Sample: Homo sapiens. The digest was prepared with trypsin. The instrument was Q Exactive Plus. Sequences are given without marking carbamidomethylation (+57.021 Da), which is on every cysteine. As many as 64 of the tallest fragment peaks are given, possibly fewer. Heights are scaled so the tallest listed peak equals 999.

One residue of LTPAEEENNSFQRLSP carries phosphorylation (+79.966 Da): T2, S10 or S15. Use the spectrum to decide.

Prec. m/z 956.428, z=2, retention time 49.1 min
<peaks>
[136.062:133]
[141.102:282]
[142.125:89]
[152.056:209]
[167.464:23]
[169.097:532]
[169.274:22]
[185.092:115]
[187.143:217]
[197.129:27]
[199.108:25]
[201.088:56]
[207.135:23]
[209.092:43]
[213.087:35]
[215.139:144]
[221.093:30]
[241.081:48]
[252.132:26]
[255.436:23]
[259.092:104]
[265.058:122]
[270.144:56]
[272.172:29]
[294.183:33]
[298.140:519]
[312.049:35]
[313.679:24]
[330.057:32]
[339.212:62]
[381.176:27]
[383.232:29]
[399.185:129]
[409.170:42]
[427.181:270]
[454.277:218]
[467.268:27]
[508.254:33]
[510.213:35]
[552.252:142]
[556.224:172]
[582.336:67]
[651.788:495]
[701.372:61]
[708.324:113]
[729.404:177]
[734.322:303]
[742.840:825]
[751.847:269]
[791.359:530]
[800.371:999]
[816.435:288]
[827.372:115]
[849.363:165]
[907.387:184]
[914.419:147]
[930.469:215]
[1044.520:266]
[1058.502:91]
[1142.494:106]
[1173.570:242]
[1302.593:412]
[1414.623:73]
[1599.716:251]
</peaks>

y4 at 552.252 and y6 at 827.372 will fit S15 but will not fit S10. The ions b2 at 215.139, y14++ at 849.363 and y7 at 914.419 fit S15 and not T2. The residue carrying it is S15: LTPAEEENNSFQRLS[Phospho]P.

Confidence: 0.99
Explained peaks:
internal-PA-CO	141.102
internal-PA	169.097
y2-H3PO4	185.092
a2	187.143
b2-H2O	197.129
internal-TP	199.108
internal-AE	201.088
b2	215.139
internal-EE-H2O	241.081
internal-TPA-H2O	252.132
internal-EE	259.092
y2-H2O	265.058
internal-TPA	270.144
b3-H2O	294.183
internal-PAE	298.140
b4	383.232
internal-TPAE	399.185
internal-PAEE	427.181
y4-H3PO4	454.277
y4	552.252
internal-PAEEE	556.224
y5-H3PO4	582.336
y6-H3PO4	729.404
y13-H3PO4++	751.847
y14-H3PO4++	800.371
y7-H3PO4	816.435
y6	827.372
y14++	849.363
y7	914.419
y8-H3PO4	930.469
y9-H3PO4	1044.520
y9	1142.494
y10-H3PO4	1173.570
y11-H3PO4	1302.593
y14-H3PO4	1599.716